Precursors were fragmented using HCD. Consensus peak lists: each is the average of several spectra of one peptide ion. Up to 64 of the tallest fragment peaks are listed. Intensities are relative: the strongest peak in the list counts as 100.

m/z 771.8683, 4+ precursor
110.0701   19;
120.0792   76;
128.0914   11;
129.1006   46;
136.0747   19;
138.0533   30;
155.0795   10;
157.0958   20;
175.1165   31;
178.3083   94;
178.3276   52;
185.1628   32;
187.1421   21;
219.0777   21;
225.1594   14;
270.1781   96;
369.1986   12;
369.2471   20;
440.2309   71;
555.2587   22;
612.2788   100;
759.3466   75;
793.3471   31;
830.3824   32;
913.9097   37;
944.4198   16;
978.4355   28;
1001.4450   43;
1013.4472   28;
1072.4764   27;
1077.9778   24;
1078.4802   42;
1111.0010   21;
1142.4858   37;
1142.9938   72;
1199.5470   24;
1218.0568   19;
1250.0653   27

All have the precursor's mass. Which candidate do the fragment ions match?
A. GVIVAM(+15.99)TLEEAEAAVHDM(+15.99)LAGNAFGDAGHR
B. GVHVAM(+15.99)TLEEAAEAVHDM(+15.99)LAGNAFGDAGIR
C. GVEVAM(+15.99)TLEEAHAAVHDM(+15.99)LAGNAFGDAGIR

GVIVAM(+15.99)TLEEAEAAVHDM(+15.99)LAGNAFGDAGHR, candidate A. Counting the matched b and y ions gives 16 for A, 4 for B and 3 for C.

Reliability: 99%
Marked peaks: immonium H 110.0701 | immonium F 120.0792 | a2+ 129.1006 | b2+ 157.0958 | y1+ 175.1165 | int AM(+15.99) 219.0777 | b3+ 270.1781 | y3+ 369.1986 | b4+ 369.2471 | y4+ 440.2309 | y5+ 555.2587 | y6+ 612.2788 | y7+ 759.3466 | y8+ 830.3824 | y9+ 944.4198 | y10+ 1001.4450 | y20++ 1013.4472 | y11+ 1072.4764 | y21++ 1077.9778 | y21++ isotope 1078.4802 | y22++ 1142.4858 | y22++ isotope 1142.9938